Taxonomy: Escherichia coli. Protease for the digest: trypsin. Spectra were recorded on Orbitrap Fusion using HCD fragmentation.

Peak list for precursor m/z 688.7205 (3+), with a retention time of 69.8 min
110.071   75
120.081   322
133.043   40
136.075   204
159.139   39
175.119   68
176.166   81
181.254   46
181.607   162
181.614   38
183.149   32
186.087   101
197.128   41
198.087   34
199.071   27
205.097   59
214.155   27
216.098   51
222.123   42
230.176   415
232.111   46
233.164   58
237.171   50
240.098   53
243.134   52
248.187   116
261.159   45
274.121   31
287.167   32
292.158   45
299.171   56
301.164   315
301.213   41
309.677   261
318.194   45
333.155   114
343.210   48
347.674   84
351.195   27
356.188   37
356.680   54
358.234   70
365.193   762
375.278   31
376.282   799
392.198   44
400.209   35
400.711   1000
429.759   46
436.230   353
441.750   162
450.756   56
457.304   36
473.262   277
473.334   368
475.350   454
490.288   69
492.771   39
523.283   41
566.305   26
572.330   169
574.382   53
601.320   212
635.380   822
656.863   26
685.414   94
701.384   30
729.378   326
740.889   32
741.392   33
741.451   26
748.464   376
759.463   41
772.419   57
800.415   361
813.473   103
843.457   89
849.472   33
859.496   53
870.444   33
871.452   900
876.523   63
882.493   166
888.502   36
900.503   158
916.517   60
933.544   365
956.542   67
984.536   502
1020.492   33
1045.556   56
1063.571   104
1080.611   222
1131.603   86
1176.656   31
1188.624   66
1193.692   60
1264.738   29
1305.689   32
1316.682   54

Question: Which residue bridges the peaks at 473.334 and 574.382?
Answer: For a gap of 101.048, the match is threonine (T), with residue mass 101.048.

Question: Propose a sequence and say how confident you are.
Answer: [+229.1629]-QVDLQSYLEANTPK[+229.1629]
P(correct): 99%

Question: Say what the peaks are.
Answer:
136.075 → immonium Y
237.171 → y2^2+
358.234 → b1
376.282 → y1
457.304 → b2
473.334 → y2
572.330 → b3
574.382 → y3
685.414 → b4
741.451 → y5-18
759.463 → y5
813.473 → b5
882.493 → b6-18
888.502 → y6
900.503 → b6
1045.556 → b7-18
1063.571 → b7
1176.656 → b8
1305.689 → b9

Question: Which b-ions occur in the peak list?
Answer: b1, b2, b3, b4, b5, b6, b7, b8 and b9.